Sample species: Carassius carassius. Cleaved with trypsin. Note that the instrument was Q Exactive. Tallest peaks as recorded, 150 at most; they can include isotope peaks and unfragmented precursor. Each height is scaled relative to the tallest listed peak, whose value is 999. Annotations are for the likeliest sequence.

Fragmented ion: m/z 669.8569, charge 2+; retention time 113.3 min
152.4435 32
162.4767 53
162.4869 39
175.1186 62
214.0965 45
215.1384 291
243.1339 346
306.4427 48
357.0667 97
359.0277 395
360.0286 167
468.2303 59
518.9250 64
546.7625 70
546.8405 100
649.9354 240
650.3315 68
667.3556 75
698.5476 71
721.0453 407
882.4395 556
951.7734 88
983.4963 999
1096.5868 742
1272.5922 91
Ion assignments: 175.1186 (y1 +R), 667.3556 (y5), 882.4395 (y7 +SQ), 983.4963 (y8 +T), 1096.5868 (y9 +I), 243.1339 (b2 +IE), 650.3315 (y5-NH3), 215.1384 (a2)
Sequence: IEITSQMFTLR (very strong, 99%)
Molecular formula: C59H99N15O18S
Monoisotopic mass: 1337.7013 Da
Error: -1.5 ppm
Cleavages seen: 5 of 10
Neutral mass: 1337.699 Da